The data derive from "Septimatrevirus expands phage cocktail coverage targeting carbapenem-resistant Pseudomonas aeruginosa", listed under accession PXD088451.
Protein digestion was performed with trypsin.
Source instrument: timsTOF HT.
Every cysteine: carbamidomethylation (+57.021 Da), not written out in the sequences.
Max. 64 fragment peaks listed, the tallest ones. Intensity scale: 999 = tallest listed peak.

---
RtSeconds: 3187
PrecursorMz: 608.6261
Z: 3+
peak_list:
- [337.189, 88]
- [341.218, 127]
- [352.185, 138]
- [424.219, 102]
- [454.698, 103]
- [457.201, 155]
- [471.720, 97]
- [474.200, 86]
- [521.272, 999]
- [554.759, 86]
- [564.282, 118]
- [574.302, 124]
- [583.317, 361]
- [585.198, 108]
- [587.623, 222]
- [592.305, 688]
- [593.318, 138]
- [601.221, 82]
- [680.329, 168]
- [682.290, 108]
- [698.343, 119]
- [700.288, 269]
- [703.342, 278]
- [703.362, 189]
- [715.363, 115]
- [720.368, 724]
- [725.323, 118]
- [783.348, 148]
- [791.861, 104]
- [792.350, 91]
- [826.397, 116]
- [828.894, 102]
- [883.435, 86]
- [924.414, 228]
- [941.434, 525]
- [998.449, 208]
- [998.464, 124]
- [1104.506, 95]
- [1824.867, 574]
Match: IQVGNADQDYQAPSW[+3.9949]K, fairly confident, 90%
Mods: oxidation to kynurenine on W15
Chemical formula: C79H118N22O28
Theoretical neutral mass: 1822.8486 Da
Error: +4.3 ppm
Explained intensity: 64%
Source protein: Tail fiber protein (A0A6M4B7C7)
Residues: 361-376
Neutral mass: 1822.856 Da
Residues the ladder does not order: I1-Q2, G4-A6, W15-K16
Fragment assignments: y2 = 337.189; b3 = 341.218; y3 = 424.219; y4 = 521.272; y9-H2O(2+) = 554.759; y5-H2O = 574.302; b6 = 583.317; y5 = 592.305; b7-H2O = 680.329; b7 = 698.343; y6-NH3 = 703.342; y6 = 720.368; y14-NH3(2+) = 783.348; y14(2+) = 791.861; b8 = 826.397; y7 = 883.435; b9-NH3 = 924.414; b9 = 941.434; y8 = 998.464; b10 = 1104.506